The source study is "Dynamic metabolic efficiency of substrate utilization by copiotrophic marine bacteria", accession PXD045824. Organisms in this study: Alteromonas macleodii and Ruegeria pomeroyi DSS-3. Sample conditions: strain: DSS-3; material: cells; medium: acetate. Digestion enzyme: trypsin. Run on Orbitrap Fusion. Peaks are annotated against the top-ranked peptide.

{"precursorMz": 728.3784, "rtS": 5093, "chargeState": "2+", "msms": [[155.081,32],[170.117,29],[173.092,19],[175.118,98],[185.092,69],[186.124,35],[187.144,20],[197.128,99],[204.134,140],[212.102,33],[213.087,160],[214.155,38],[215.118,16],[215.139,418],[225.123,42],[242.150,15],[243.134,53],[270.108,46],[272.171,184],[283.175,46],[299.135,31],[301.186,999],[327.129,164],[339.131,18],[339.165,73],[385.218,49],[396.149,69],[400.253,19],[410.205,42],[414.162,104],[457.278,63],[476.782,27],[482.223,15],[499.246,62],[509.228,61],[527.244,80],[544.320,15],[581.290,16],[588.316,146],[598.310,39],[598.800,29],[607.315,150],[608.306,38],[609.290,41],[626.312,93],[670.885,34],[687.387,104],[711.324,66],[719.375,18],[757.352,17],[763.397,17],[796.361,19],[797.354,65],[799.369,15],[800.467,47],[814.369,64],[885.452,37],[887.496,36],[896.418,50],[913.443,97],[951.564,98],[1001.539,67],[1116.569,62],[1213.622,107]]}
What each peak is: internal PG at 155.08, internal PD-28 at 185.09, y2-18 at 186.12, internal VP at 197.13, y2 at 204.13, internal PD at 213.09, a2 at 215.14, b2-18 at 225.12, b2 at 243.13, y3-18 at 283.18, y3 at 301.19, internal PDN at 327.13, y4 at 400.25, internal PDNS at 414.16, y5 at 457.28, internal PDNSL at 527.24, y6 at 588.32, y12-18^2+ at 598.31, y12-17^2+ at 598.80, y12^2+ at 607.32, internal PDNSLV at 626.31, y7 at 687.39, parent-18^2+ at 719.38, y8 at 800.47, y9 at 887.50, y10 at 1001.54, y11 at 1116.57, y12 at 1213.62
Match: EIPDNSLVMGVPGK
Match confidence: near certain, 99%
Modifications: none; Precursor mass error: -1.1 ppm; Intensity explained: 68%; Cleavages seen: 11 of 13; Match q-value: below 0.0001; Protein match: Bacterial transferase family protein (SPO1946, Q5LS24); Position in protein: 126-139; Taxon: Ruegeria pomeroyi; Neutral mass: 1454.742 Da; Residues whose order the peaks leave open: E1-I2, G13-K14